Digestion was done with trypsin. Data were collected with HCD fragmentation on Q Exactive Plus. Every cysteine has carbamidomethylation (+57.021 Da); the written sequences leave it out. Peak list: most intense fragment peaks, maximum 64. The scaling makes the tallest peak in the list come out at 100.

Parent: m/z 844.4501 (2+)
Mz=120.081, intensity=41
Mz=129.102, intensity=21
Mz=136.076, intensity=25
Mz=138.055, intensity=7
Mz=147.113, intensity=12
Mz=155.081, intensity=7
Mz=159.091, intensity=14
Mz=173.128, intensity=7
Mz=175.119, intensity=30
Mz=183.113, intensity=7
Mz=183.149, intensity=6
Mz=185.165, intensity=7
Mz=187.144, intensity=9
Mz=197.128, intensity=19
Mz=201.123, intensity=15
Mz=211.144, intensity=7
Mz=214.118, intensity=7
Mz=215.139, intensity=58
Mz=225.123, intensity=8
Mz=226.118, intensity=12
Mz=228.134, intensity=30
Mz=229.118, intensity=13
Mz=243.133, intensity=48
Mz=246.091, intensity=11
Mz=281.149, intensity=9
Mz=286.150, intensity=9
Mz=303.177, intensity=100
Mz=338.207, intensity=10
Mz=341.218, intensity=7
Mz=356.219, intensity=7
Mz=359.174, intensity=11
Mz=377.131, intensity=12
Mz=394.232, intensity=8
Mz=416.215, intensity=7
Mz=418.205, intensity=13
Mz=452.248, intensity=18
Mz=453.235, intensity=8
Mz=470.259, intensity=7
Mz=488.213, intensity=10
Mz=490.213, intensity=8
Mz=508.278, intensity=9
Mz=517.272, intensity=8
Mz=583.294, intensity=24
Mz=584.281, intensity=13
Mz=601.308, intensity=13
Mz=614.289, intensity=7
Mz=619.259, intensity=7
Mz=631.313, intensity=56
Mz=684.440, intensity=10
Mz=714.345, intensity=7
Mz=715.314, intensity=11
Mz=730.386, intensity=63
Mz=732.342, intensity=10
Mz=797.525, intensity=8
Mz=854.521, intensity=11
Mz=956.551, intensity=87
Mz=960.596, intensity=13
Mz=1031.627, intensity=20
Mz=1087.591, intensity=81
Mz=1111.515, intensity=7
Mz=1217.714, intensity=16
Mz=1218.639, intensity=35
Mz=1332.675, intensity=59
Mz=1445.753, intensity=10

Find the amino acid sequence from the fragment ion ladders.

Precursor at m/z 844.4501 and 2+, hence neutral mass 1686.886 Da.

y ladder, starting at 19.018 for water plus a proton, read from the C-terminus:
y1 175.119: +156.101 = R
y2 303.177: +128.058 = Q
y3 418.205: +115.028 = D
y4 517.272: +99.067 = V
y5 631.313: +114.041 = N
y6 730.386: +99.073 = V
y8 956.551: +226.165 = a mass that would fit L/I + L/I
y9 1087.591: +131.040 = M
y10 1218.639: +131.048 = M
y11 1332.675: +114.036 = N
y12 1445.753: +113.078 = L/I
The gap from the last y ion to the whole peptide (MH+) is 242.14, which corresponds to a gap consistent with E + L/I, or K + N

b series, N-terminal end first, starting from the mass of a proton (1.007):
b2 243.133: +242.126 = a gap consistent with E + L/I, or K + N
b3 356.219: +113.086 = L/I
b4 470.259: +114.040 = N
b5 601.308: +131.049 = M
b6 732.342: +131.034 = M

What the steps support is [242.126]LNMM[226.165]VNVDQR; they leave the rest open. I and L are not distinguished.

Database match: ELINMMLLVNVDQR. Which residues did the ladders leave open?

EL accounts for the 242.126 gap (calc. 242.127).
LL accounts for the 226.165 gap (calc. 226.168).
Calculated mass 1686.880 Da; observed 1686.886 Da.

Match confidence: firm, 99%
Identified fragments: [(175.12, "y1"), (303.18, "y2"), (418.21, "y3"), (517.27, "y4"), (631.31, "y5"), (730.39, "y6"), (956.55, "y8"), (1087.59, "y9"), (1218.64, "y10"), (1332.68, "y11"), (1445.75, "y12"), (243.13, "b2"), (356.22, "b3"), (470.26, "b4"), (601.31, "b5"), (732.34, "b6"), (286.15, "y2-NH3"), (614.29, "y5-NH3"), (225.12, "b2-H2O"), (338.21, "b3-H2O"), (452.25, "b4-H2O"), (453.24, "b4-NH3"), (583.29, "b5-H2O"), (584.28, "b5-NH3"), (715.31, "b6-NH3"), (215.14, "a2"), (214.12, "internal-VN"), (228.13, "internal-IN"), (246.09, "internal-NM"), (341.22, "internal-LIN"), (359.17, "internal-INM"), (377.13, "internal-NMM"), (490.21, "internal-INMM")]